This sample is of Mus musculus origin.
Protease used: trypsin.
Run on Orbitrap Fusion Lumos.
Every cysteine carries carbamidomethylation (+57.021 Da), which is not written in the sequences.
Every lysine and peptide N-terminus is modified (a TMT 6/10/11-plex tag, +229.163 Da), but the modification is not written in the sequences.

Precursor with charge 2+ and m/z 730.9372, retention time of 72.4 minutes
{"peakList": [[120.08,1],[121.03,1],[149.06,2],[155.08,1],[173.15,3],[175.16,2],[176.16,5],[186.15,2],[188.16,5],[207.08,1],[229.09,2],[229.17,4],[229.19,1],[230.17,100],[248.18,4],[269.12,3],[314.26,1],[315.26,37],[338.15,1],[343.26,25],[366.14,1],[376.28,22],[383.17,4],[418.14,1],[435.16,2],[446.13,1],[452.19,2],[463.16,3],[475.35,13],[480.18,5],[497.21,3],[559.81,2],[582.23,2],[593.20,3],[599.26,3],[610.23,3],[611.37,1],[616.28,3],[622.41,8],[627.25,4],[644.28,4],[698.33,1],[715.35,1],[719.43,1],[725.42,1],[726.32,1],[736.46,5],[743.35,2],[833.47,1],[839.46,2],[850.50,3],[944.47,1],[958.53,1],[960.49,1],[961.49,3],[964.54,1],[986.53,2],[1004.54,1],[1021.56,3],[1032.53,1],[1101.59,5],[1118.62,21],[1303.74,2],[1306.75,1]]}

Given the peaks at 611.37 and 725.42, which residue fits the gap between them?
Observed difference: 114.05. Matching residue: asparagine (N). Residue mass: 114.04.

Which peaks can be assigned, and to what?
120.08 -> imm. F; 155.08 -> internal PG; 229.09 -> internal NN; 230.17 -> whole tag; 269.12 -> internal PGN; 315.26 -> a1+; 343.26 -> b1+; 376.28 -> y1+; 383.17 -> internal PGNN; 475.35 -> y2+; 497.21 -> internal PGNNN; 559.81 -> y8++; 611.37 -> b4+; 622.41 -> y3+; 644.28 -> internal PGNNNF; 719.43 -> y4-NH3+; 725.42 -> b5+; 736.46 -> y4+; 833.47 -> y5-NH3+; 839.46 -> b6+; 850.50 -> y5+; 958.53 -> a7+; 964.54 -> y6+; 986.53 -> b7+; 1004.54 -> y7-NH3+; 1021.56 -> y7+; 1101.59 -> y8-NH3+; 1118.62 -> y8+

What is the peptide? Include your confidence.
IPGNNNFVK - 99%

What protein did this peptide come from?
Glycerol kinase (Gk, Q64516), residues 130 to 138.

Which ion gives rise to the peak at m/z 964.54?
m/z 964.54 corresponds to y6+, i.e. the last 6 residues (NNNFVK), charge 1+.